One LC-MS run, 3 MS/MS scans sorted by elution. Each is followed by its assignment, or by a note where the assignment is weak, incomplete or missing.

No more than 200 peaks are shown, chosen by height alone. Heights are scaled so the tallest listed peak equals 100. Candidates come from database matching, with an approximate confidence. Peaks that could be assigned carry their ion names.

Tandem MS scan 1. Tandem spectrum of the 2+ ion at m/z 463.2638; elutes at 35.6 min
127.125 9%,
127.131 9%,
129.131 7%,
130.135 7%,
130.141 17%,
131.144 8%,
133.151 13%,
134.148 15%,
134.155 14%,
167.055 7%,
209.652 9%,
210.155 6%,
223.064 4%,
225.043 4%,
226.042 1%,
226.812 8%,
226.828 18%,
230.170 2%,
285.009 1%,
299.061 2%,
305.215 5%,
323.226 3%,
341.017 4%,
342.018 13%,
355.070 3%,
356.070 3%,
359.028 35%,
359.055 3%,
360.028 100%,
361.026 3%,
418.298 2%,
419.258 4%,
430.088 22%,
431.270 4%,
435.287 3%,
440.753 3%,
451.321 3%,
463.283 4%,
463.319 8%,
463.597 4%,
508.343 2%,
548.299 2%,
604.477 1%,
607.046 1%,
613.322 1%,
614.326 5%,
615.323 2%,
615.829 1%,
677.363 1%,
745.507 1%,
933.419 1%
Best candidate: no peptide assigned

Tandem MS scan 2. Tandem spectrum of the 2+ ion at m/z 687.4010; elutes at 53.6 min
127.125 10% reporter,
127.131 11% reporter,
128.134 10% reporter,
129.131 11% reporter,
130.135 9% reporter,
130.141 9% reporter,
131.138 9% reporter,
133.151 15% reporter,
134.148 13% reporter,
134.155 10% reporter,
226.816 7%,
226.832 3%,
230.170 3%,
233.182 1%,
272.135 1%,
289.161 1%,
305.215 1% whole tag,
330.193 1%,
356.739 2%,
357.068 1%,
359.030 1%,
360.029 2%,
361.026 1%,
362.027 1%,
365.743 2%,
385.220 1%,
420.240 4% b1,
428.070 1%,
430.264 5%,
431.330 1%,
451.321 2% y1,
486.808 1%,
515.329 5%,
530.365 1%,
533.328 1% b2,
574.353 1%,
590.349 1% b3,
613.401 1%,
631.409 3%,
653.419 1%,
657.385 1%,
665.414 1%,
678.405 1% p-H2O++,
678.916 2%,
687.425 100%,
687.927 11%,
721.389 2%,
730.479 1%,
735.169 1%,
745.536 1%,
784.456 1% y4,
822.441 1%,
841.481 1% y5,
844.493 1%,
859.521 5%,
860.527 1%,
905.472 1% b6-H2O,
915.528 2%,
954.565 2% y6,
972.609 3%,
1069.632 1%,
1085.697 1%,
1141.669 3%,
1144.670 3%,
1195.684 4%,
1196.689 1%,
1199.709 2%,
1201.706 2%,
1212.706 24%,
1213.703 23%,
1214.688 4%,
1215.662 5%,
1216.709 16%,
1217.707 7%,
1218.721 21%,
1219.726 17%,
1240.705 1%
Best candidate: [TMTpro]-DLGADFK[TMTpro]
Assignment confidence: 0.55

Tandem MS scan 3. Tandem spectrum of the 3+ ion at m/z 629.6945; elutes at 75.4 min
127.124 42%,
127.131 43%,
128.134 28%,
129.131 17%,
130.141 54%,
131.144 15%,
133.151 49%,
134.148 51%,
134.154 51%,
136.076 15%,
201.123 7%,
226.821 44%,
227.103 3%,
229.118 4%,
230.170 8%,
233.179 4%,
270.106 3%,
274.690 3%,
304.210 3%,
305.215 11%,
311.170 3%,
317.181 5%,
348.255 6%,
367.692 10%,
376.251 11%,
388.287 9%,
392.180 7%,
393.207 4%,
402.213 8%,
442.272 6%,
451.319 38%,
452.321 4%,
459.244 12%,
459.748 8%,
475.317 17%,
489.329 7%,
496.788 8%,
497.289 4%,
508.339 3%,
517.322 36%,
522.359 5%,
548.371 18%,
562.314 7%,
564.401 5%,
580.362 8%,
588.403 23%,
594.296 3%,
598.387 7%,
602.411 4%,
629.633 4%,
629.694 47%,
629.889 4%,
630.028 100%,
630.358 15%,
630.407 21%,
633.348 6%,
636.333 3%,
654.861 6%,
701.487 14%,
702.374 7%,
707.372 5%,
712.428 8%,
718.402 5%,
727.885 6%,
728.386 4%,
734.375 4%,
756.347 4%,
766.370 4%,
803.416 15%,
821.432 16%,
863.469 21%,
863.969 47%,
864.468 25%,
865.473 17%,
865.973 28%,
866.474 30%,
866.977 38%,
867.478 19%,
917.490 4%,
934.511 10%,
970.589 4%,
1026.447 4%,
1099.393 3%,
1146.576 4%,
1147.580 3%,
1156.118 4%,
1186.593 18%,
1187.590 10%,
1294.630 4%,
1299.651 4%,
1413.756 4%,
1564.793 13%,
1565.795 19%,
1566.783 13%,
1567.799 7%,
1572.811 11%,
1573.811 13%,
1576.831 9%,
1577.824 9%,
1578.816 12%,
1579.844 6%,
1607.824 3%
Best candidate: not identified

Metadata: Species sampled: Bdellovibrio bacteriovorus HD100. Sample conditions: strain: HD100 and K-12 MG1655; material: cell pellet; genotype: wild type; medium: Ca/HEPES buffer. The enzyme used for digestion was trypsin. Mass spectrometer used: Orbitrap Fusion Lumos.